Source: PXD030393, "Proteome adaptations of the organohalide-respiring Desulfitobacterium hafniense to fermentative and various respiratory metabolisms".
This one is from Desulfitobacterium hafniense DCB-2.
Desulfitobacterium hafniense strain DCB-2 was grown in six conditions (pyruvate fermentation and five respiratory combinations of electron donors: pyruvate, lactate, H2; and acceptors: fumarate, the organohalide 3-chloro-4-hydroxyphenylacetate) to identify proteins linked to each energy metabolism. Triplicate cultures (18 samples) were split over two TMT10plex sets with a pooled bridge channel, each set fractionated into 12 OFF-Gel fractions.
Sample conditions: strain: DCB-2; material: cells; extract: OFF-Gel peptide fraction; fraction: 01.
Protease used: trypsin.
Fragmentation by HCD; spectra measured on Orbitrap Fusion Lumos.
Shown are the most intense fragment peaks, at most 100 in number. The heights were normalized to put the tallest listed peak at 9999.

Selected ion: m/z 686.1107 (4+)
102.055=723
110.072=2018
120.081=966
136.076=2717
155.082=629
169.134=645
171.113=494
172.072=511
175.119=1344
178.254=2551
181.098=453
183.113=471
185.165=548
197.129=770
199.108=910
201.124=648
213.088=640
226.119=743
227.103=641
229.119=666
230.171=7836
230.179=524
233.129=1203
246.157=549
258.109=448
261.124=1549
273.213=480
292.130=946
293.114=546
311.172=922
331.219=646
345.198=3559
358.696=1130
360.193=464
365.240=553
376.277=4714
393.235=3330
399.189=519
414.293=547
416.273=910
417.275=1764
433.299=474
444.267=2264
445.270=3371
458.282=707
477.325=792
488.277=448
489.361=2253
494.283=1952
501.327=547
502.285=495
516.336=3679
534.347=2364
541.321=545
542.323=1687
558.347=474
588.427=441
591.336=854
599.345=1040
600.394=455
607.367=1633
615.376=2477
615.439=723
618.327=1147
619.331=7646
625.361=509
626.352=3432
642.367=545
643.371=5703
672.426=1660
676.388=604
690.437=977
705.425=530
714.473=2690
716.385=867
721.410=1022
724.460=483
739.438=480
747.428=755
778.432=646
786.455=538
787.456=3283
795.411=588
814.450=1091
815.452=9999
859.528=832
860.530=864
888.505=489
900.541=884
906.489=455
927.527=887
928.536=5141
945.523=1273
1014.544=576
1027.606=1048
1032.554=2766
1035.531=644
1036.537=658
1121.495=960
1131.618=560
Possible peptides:
#1 (+229.16)-TYINGQEVEEPYVM(+15.99)EPQIK(+229.16), probable, 90%
PTMs: a TMT 6/10/11-plex tag on the N-terminus, oxidation on M14 and a TMT 6/10/11-plex tag on K19 | Elemental formula: C117[13C]8H195N25[15N]2O39S | Calculated monoisotopic mass: 2740.4035 Da | Error: +3.7 ppm | Matched intensity: 21% | Cleavages seen: 10 of 18 | Taxon: Desulfitobacterium hafniense | Observed mass: 2740.414 Da
Peak annotations:
immonium E	102.06
immonium Y	136.08
intact tag	230.17
b1+	331.22
y1+	376.28
y2+	489.36
b2+	494.28
y3-NH3+	600.39
b3+	607.37
y8-NH3++	618.33
y4+	714.47
b4+	721.41
b5+	778.43
y11-H2O++	795.41
b6+	906.49
b7+	1035.53
b7+ 13C	1036.54